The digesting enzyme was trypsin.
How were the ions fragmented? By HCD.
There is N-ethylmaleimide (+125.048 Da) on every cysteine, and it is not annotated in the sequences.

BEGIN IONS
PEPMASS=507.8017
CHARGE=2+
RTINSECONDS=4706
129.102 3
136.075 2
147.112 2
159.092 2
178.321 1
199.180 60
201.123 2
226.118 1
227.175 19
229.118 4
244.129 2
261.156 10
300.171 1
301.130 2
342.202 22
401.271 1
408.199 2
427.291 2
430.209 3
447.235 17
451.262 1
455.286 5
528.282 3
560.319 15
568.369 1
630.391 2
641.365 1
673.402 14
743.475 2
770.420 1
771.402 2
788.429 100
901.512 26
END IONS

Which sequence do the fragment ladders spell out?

At charge 2+, a precursor m/z of 507.8017 gives a neutral mass of 1013.589 Da.

y series, C-terminal residue first, counted from water plus a proton (19.018):
y1 147.112: +128.094 = K
y2 261.156: +114.044 = N
y3 447.235: +186.079 = W
y4 560.319: +113.084 = L/I
y5 673.402: +113.083 = L/I
y6 788.429: +115.027 = D
y7 901.512: +113.083 = L/I
Last y -> MH+ (whole peptide): 113.08 = L/I

b fragments, read from the N-terminus, starting with one proton (1.007):
b2 227.175: +226.168 = possibly L/I + L/I
b3 342.202: +115.027 = D
b4 455.286: +113.084 = L/I
b5 568.369: +113.083 = L/I
The gap from the last b ion to the whole peptide (MH+, less water) is 428.22, which corresponds to a gap, not read here

Answer: the peptide is LLDLLWNK, with calculated mass 1013.591 Da. The ladders do not distinguish L from I.

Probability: 0.99
Explained peaks: 147.112 = y1, 261.156 = y2, 447.235 = y3, 560.319 = y4, 673.402 = y5, 788.429 = y6, 901.512 = y7, 451.262 = y7^2, 227.175 = b2, 342.202 = b3, 455.286 = b4, 568.369 = b5, 129.102 = y1-H2O, 244.129 = y2-NH3, 430.209 = y3-NH3, 770.420 = y6-H2O, 771.402 = y6-NH3, 199.180 = a2, 427.291 = a4, 201.123 = internal-LD-CO, 229.118 = internal-LD, 300.171 = internal-LW, 301.130 = internal-WN, 528.282 = internal-DLLW, 159.092 = W immonium